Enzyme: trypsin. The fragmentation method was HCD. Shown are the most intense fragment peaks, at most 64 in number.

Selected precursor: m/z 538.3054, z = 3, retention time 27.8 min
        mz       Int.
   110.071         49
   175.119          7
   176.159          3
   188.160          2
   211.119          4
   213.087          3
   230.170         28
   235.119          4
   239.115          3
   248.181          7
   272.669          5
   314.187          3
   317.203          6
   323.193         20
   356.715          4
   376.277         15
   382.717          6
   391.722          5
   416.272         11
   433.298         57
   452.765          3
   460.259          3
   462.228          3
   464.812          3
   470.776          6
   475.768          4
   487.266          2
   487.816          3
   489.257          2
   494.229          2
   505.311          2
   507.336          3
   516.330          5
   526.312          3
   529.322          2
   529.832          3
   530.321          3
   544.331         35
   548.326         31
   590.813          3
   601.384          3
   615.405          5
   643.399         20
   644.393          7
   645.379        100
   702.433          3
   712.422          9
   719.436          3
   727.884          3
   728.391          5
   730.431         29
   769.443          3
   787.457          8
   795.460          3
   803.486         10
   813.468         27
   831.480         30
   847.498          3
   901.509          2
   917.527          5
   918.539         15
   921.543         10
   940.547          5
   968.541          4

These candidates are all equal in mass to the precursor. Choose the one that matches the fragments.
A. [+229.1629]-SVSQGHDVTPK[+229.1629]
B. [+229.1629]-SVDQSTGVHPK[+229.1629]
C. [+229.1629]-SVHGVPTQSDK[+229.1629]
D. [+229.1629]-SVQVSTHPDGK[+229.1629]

Choose D, [+229.1629]-SVQVSTHPDGK[+229.1629]. Matched ions (b and y): 3 for A, 3 for B, 3 for C and 14 for D.

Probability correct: 99%
Assigned peaks:
- imm H, 110.071
- internal-TH-CO, 211.119
- internal-PD, 213.087
- whole tag, 230.170
- internal-HP, 235.119
- internal-TH, 239.115
- y4-H2O++, 314.187
- b1+, 317.203
- y4++, 323.193
- y1+, 376.277
- y5-H2O++, 382.717
- y5++, 391.722
- b2+, 416.272
- y2+, 433.298
- b7-H2O++, 475.768
- b3+, 544.331
- y3+, 548.326
- b9++, 590.813
- a4+, 615.405
- b4+, 643.399
- y4+, 645.379
- a5+, 702.433
- b5-H2O+, 712.422
- b5+, 730.431
- a6+, 803.486
- b6-H2O+, 813.468
- b6+, 831.480
- a7+, 940.547
- b7+, 968.541